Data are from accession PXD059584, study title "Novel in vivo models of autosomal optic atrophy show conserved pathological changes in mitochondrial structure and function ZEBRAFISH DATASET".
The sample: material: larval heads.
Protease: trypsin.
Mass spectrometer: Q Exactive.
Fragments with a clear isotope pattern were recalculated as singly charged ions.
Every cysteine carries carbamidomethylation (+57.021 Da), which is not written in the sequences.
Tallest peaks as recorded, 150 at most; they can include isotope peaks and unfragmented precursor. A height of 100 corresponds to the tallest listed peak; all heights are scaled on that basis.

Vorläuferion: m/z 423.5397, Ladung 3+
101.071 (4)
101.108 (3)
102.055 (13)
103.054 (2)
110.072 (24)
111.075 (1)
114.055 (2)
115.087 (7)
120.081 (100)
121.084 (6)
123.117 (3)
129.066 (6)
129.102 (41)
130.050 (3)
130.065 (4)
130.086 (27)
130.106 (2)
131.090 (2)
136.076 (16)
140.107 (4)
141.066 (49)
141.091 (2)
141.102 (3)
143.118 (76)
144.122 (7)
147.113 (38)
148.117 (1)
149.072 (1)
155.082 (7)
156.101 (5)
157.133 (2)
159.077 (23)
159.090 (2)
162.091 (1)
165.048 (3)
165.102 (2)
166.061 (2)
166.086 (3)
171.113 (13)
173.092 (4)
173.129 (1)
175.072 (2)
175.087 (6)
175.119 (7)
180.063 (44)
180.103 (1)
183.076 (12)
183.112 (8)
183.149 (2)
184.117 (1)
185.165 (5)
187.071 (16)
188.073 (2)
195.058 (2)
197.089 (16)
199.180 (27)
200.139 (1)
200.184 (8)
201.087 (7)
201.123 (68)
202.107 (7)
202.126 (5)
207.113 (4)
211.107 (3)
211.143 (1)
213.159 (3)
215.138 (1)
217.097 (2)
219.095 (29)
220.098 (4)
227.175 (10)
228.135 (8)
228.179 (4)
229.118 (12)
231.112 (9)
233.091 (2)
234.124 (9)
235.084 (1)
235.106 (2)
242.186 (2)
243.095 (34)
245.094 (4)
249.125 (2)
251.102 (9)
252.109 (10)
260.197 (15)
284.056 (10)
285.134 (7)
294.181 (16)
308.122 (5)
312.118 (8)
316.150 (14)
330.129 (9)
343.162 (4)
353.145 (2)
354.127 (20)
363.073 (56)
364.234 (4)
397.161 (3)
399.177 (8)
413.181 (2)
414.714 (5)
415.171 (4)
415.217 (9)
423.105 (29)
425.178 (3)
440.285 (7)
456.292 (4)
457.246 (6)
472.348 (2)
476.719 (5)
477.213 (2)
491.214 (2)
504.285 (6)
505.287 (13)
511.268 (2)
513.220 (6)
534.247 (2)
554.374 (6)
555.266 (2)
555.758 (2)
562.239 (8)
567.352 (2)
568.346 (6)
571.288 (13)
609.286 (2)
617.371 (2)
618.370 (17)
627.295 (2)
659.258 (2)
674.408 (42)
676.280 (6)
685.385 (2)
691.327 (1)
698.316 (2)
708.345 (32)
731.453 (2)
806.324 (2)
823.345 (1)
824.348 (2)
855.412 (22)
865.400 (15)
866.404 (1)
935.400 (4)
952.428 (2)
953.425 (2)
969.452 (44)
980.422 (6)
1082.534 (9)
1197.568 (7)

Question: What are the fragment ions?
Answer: 147.113 -> y1, 294.181 -> y2, 457.246 -> y3, 571.288 -> y4, 708.345 -> y5, 855.412 -> y6, 969.452 -> y7, 1082.534 -> y8, 1197.568 -> y9, 187.071 -> b2, 129.102 -> y1-H2O, 130.086 -> y1-NH3, 952.428 -> y7-NH3, 476.719 -> y7-NH3++, 159.077 -> a2, 343.162 -> internal DIN, 399.177 -> internal NFH, 415.171 -> internal HNY, 425.178 -> internal NYF, 513.220 -> internal NFHN, 562.239 -> internal FHNY, 101.108 -> K immonium, 110.072 -> H immonium, 120.081 -> F immonium, 136.076 -> Y immonium, 111.075 -> H immonium iso1, 121.084 -> F immonium iso1, 131.090 -> y1-NH3 iso1, 148.117 -> y1 iso1, 188.073 -> b2 iso1

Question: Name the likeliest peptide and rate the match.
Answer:
1. ADINFHNYFK - secure, 99%

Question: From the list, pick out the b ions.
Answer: b2.

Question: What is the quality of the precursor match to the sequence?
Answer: The calculated m/z equals 423.5401; accordingly, the error equals -1.0 ppm.

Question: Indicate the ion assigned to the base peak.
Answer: The m/z 120.081 peak is F immonium, meaning the immonium ion of phenylalanine.

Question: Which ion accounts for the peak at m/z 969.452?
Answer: Identity of m/z 969.452: y7 - the last 7 residues (NFHNYFK), charge 1+.